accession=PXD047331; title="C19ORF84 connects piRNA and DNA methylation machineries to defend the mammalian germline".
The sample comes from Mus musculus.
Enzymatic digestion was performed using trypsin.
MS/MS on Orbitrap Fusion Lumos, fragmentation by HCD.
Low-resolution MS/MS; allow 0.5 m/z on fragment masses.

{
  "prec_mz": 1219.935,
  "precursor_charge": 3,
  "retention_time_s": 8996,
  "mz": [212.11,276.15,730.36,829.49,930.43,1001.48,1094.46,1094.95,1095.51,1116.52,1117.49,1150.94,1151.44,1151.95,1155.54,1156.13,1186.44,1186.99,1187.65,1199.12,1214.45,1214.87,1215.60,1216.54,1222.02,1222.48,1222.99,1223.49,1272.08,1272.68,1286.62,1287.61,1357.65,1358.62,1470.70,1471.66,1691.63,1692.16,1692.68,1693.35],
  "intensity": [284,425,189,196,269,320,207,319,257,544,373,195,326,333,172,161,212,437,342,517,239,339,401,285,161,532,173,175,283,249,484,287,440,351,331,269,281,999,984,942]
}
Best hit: M[+15.9949]KPEFESAAEVLHGDAESSGVLAAVDATVNEALAGR [fairly high, 90%]
Elemental formula: C155H249N43O57S
Cleavages seen: 10 of 35
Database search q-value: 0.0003
Source protein: Protein disulfide-isomerase A5 (Pdia5, Q921X9)
Residues: 309-344
Taxon: Mus musculus
Order not fixed by the main ion series: M1-K2, P3-L12, H13-V21, T28-V29, N30-R36
Fragment annotation: 730.36 = y7, 930.43 = y9, 1001.48 = y10, 1116.52 = y11, 1215.60 = y12, 1286.62 = y13, 1357.65 = y14, 1470.70 = y15, 1155.54 = y24(2+), 1692.16 = y34(2+), 276.15 = b2, 1094.95 = b21(2+), 1151.44 = b22(2+), 1186.99 = b23(2+), 1222.48 = b24(2+), 1272.08 = b25(2+), 829.49 = y8 or b15(2+), 1117.49 = y11+i, 1216.54 = y12+i, 1287.61 = y13+i, 1358.62 = y14+i, 1471.66 = y15+i